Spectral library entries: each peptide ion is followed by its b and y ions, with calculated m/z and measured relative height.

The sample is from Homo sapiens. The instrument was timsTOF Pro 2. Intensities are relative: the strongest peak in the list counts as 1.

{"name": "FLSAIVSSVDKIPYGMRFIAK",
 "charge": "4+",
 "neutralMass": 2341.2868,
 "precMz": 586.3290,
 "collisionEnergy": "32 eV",
 "mz": [261.160, 541.794, 598.336, 769.432, 812.948, 822.465, 856.464, 905.998, 962.540, 985.529, 1082.582, 1195.666],
 "intensity": [0.35, 0.60, 1.00, 0.37, 0.46, 0.45, 0.55, 0.46, 0.56, 0.10, 0.27, 0.24],
 "label": ["b2", "y9++", "y10++", "y13++", "y14++", "y7", "y15++", "y16++", "y17++", "y8", "y9", "y10"]}

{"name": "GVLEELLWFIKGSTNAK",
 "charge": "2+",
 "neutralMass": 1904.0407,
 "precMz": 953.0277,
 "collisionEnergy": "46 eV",
 "mz": [270.181, 332.193, 399.224, 433.241, 520.273, 528.266, 577.294, 641.350, 705.389, 754.435, 818.473, 940.514, 965.541, 1087.582, 1151.621, 1200.666, 1264.705, 1377.789, 1385.783],
 "intensity": [0.16, 0.75, 0.77, 0.25, 0.63, 0.70, 1.00, 0.27, 0.70, 0.58, 0.64, 0.74, 0.41, 0.51, 0.47, 0.34, 0.34, 0.14, 0.52],
 "label": ["b3", "y3", "b4", "y4", "y5", "b5", "y6", "b6", "y7", "b7", "y8", "b8", "y9", "b9", "y10", "b10", "y11", "y12", "b12"]}

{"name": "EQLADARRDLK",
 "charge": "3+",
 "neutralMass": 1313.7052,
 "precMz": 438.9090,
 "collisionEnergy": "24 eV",
 "mz": [260.197, 379.735, 437.249, 472.767, 529.309, 584.807, 593.339, 784.395],
 "intensity": [0.41, 0.55, 0.69, 1.00, 0.88, 0.40, 0.63, 0.18],
 "label": ["y2", "y6++", "y7++", "y8++", "y9++", "b10++", "y10++", "b7"]}

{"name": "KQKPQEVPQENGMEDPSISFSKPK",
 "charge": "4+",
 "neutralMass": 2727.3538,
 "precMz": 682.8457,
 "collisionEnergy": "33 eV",
 "mz": [372.261, 385.256, 419.743, 459.293, 468.269, 495.785, 532.298, 553.298, 596.820, 606.361, 617.819, 653.841, 682.352, 683.340, 693.393, 739.410, 806.477, 812.393, 833.393, 838.478, 869.907, 893.509, 935.531, 945.949, 961.949, 990.562, 1063.589, 1105.589, 1135.542, 1234.631, 1365.672, 1536.736],
 "intensity": [0.27, 0.25, 0.28, 0.33, 0.50, 0.31, 0.36, 0.29, 0.27, 0.43, 0.32, 0.45, 0.37, 0.36, 0.34, 0.18, 0.17, 0.46, 0.33, 1.00, 0.28, 0.14, 0.03, 0.32, 0.31, 0.16, 0.15, 0.10, 0.31, 0.18, 0.22, 0.19],
 "label": ["y3", "b3", "b7++", "y4", "b8++", "y9++", "b9++", "y10++", "b10++", "y5", "y11++", "b11++", "b12++", "y12++", "y6", "b6", "y7", "b14++", "y15++", "b7", "b15++", "y8", "b8", "y17++", "b17++", "y9", "b9", "y10", "b20++", "y11", "y12", "y14"]}

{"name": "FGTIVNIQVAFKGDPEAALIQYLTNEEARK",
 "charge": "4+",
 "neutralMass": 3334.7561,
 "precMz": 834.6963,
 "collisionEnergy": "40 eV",
 "mz": [306.145, 373.693, 374.251, 419.229, 503.294, 518.297, 626.320, 632.336, 632.340, 682.862, 739.404, 745.424, 746.379, 810.441, 847.427, 858.951, 923.489, 929.989, 960.511, 972.551, 981.002, 986.531, 1009.513, 1043.588, 1107.102, 1123.574, 1147.095, 1190.657, 1251.633, 1477.801],
 "intensity": [0.98, 0.14, 0.58, 0.58, 0.25, 0.53, 0.57, 0.38, 0.62, 0.82, 0.93, 0.26, 0.47, 0.28, 0.45, 1.00, 0.39, 0.80, 0.40, 0.16, 0.14, 0.55, 0.66, 0.51, 0.76, 0.28, 0.45, 0.26, 0.37, 0.47],
 "label": ["b3", "y6++", "y3", "b4", "y4", "b5", "y10++", "y5", "b6", "y11++", "y12++", "b7", "y6", "y14++", "y7", "b16++", "y16++", "b18++", "y8", "b9", "y17++", "b19++", "y18++", "b10", "b21++", "y9", "y20++", "b11", "y10", "y12"]}

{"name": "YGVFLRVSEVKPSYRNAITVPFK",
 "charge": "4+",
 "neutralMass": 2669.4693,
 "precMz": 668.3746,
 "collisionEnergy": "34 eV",
 "mz": [221.092, 294.181, 320.160, 368.711, 391.234, 490.302, 526.282, 575.816, 580.313, 591.350, 604.843, 639.864, 648.359, 696.885, 704.434, 760.933, 775.471, 810.467, 835.482, 874.988, 889.514, 918.504, 922.515, 968.039, 1045.615, 1046.089, 1051.557, 1091.094, 1140.629, 1150.625, 1278.720, 1295.711],
 "intensity": [0.28, 0.22, 0.18, 0.25, 0.24, 0.13, 0.18, 0.13, 0.11, 0.14, 0.28, 0.14, 0.17, 1.00, 0.15, 0.16, 0.07, 0.17, 0.16, 0.17, 0.12, 0.18, 0.04, 0.13, 0.14, 0.24, 0.14, 0.14, 0.16, 0.10, 0.11, 0.08],
 "label": ["b2", "y2", "b3", "b6++", "y3", "y4", "b9++", "b10++", "b5", "y5", "y10++", "b11++", "y11++", "y12++", "y6", "y13++", "y7", "y14++", "b7", "y15++", "y8", "y16++", "b8", "y17++", "y9", "y18++", "b9", "b19++", "b20++", "b10", "b11", "y11"]}

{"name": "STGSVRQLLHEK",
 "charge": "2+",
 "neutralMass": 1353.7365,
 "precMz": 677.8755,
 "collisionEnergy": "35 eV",
 "mz": [276.155, 413.214, 526.298, 588.310, 639.382, 716.369, 829.453, 923.542, 942.537, 1079.596, 1109.643, 1166.664, 1208.638],
 "intensity": [0.65, 0.93, 1.00, 0.49, 0.51, 0.41, 0.52, 0.06, 0.64, 0.44, 0.25, 0.41, 0.55],
 "label": ["y2", "y3", "y4", "b6", "y5", "b7", "b8", "y7", "b9", "b10", "y9", "y10", "b11"]}

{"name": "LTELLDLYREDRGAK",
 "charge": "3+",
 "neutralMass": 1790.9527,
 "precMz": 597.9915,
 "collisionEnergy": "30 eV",
 "mz": [215.139, 344.182, 416.225, 431.272, 457.266, 497.757, 546.299, 554.299, 570.350, 611.812, 668.354, 675.342, 724.896, 759.402, 789.418, 831.443, 839.942],
 "intensity": [0.29, 0.32, 0.40, 0.29, 0.38, 0.28, 0.13, 0.44, 0.21, 0.15, 0.74, 0.31, 0.50, 0.31, 0.98, 0.19, 1.00],
 "label": ["b2", "b3", "y7++", "y4", "b4", "y8++", "y5", "y9++", "b5", "y10++", "y11++", "y6", "y12++", "b12++", "y13++", "y7", "y14++"]}

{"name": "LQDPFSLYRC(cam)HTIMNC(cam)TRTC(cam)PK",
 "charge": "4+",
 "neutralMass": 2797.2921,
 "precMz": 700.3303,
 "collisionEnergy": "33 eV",
 "mz": [357.177, 691.323, 816.404, 922.423, 1036.466, 1099.508, 1167.507, 1221.568, 1279.082, 1280.591],
 "intensity": [1.00, 0.82, 0.71, 0.30, 0.18, 0.54, 0.27, 0.64, 0.78, 0.37],
 "label": ["b3", "y11++", "b13++", "y7", "y8", "y17++", "y9", "y19++", "y20++", "y10"]}

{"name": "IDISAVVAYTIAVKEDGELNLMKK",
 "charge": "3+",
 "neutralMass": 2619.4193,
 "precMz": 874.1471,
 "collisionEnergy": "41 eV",
 "mz": [260.170, 342.202, 429.234, 438.255, 500.271, 519.332, 599.340, 652.848, 698.408, 737.900, 746.459, 769.445, 844.959, 844.966, 873.470, 875.502, 926.498, 932.509, 932.523, 962.016, 1011.551, 1047.550, 1061.085, 1096.603, 1140.119, 1196.661, 1254.175, 1304.688, 1403.756, 1573.884],
 "intensity": [0.63, 0.65, 0.37, 0.56, 0.36, 0.59, 0.30, 0.47, 0.28, 0.50, 0.44, 0.29, 0.47, 0.75, 0.53, 0.36, 0.39, 0.45, 0.23, 0.65, 0.59, 0.29, 0.94, 0.41, 1.00, 0.36, 0.56, 0.16, 0.25, 0.13],
 "label": ["y4++", "b3", "b4", "y7++", "b5", "y4", "b6", "y11++", "b7", "y13++", "y6", "b8", "b16++", "y15++", "b17++", "y7", "y16++", "b9", "y8", "y17++", "y18++", "y9", "y19++", "y20++", "y21++", "y22++", "y23++", "y11", "y12", "b15"]}

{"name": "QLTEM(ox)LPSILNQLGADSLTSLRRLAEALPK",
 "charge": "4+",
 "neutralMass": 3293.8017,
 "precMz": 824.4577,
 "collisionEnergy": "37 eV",
 "mz": [242.150, 244.166, 472.240, 619.276, 732.360, 829.412, 835.483, 871.002, 899.513, 916.444, 956.055, 1029.529, 1077.105, 1133.647, 1233.706, 1282.232],
 "intensity": [0.73, 0.56, 0.80, 0.12, 0.71, 0.51, 0.45, 0.07, 0.45, 0.06, 0.32, 0.31, 0.62, 0.34, 0.44, 1.00],
 "label": ["b2", "y2", "b4", "b5", "b6", "b7", "y15++", "y16++", "y17++", "b8", "y18++", "b9", "y20++", "y21++", "y23++", "y24++"]}

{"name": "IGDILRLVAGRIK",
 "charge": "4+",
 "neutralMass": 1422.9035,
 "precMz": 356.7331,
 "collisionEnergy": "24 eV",
 "mz": [399.224, 473.319, 513.351, 544.357, 569.893, 627.406, 643.425, 668.409, 756.509],
 "intensity": [0.70, 0.86, 0.66, 0.82, 0.77, 1.00, 0.41, 0.46, 0.57],
 "label": ["b4", "y4", "y9++", "y5", "y10++", "y11++", "y6", "b6", "y7"]}